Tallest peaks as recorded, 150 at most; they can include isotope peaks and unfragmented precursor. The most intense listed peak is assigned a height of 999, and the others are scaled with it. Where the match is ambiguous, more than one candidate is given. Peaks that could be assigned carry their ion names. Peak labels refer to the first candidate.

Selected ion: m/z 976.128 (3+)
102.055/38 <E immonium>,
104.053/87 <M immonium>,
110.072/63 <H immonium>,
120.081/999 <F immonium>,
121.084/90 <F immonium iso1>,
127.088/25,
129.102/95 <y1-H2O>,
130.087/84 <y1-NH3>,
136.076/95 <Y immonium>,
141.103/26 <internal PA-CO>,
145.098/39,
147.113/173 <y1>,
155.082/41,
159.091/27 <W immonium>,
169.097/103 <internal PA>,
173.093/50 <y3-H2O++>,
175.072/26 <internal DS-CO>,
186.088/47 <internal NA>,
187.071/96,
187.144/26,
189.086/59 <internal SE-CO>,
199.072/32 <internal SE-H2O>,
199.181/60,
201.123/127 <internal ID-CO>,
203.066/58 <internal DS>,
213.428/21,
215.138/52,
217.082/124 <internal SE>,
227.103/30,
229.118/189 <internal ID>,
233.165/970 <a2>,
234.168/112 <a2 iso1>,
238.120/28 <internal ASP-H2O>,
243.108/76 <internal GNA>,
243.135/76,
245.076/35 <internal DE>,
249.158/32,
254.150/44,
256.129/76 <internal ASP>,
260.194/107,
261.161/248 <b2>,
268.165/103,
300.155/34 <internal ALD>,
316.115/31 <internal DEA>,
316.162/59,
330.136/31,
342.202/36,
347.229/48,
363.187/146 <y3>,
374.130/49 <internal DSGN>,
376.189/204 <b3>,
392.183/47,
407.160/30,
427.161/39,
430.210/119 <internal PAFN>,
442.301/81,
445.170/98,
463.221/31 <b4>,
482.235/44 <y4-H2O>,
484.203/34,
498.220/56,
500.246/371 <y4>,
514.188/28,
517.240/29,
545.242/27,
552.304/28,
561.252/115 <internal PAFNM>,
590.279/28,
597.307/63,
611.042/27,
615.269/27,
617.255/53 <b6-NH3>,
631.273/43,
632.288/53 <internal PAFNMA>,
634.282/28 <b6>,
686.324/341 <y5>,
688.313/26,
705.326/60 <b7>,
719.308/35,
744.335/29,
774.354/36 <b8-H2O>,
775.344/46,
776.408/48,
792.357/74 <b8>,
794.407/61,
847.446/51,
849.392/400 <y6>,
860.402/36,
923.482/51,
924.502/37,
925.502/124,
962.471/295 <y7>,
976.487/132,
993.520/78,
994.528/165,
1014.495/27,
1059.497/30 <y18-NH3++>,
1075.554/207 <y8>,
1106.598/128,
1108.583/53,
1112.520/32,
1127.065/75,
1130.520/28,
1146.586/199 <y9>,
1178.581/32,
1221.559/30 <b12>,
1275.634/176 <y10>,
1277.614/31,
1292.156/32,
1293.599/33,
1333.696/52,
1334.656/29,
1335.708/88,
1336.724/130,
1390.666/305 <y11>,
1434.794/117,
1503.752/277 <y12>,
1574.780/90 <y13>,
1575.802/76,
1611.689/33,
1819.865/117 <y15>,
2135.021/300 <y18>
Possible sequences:
* FIDSGNASPAFNMALDEALLYWHSEK, probability 99%
Modified residues: none | Formula: C133H192N32O41S | Theoretical neutral mass: 2925.3643 Da | Share of listed intensity explained: 70% | Cleavages seen: 20 of 25 | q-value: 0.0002 | From protein: Octanoyltransferase LipM (lipM, P54511) | Location: 8-33 | Organism: Bacillus subtilis | Precursor neutral mass: 2925.362 Da | Order not shown by the fragments: F1-I2, G5-N6, P9-F11, S24-E25

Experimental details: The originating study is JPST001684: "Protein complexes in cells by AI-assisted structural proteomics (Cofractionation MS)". Species of origin: Bacillus subtilis subsp. subtilis str. 168. Conditions of this sample: strain: 168. Digested with trypsin. Tandem mass spectra were obtained on Q Exactive.